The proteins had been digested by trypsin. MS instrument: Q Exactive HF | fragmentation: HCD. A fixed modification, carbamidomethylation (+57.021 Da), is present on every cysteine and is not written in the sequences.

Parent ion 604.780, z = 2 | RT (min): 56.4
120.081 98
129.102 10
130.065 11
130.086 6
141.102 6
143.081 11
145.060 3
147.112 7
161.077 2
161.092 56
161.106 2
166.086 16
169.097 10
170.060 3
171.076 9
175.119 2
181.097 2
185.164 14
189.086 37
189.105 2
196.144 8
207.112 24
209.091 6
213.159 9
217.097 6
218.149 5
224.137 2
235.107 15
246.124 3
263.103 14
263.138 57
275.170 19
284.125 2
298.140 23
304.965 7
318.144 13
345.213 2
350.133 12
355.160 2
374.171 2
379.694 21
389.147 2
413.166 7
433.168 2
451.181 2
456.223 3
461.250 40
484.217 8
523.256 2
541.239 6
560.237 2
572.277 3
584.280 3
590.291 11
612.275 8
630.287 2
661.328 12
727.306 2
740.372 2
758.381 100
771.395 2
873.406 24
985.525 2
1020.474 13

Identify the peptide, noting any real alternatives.
TSFDPAEWGAK
Reliability: secure

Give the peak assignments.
{"y7": 758.381, "Imm-F": 120.081, "a2": 161.092, "y4": 461.250, "b2": 189.086, "int SF-CO": 207.112, "y8": 873.406, "int PAE": 298.140, "y7(2+)": 379.694, "y3": 275.170, "int SF": 235.107, "int FD": 263.103, "b3-H2O": 318.144, "y9": 1020.474, "int SFD": 350.133, "y6": 661.328, "y5": 590.291, "y1-H2O": 129.102, "int PA": 169.097, "b2-H2O": 171.076, "int PAEWGA": 612.275, "int PAEW": 484.217, "y1": 147.112, "int DPAE": 413.166, "int PAEWG": 541.239, "y1-NH3": 130.086, "int PA-CO": 141.102, "int SF-H2O": 217.097, "y2": 218.149, "y5-H2O": 572.277, "b4": 451.181, "int DPA": 284.125, "y7-H2O": 740.372, "b4-H2O": 433.168}

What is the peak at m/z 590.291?
The peak at m/z 590.291 is assigned to y5, which represents the last 5 residues (EWGAK), charge 1+.

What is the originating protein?
Sperm surface protein Sp17 (Spa17, Q62252), residues 53 to 63.

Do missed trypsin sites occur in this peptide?
Count: 0.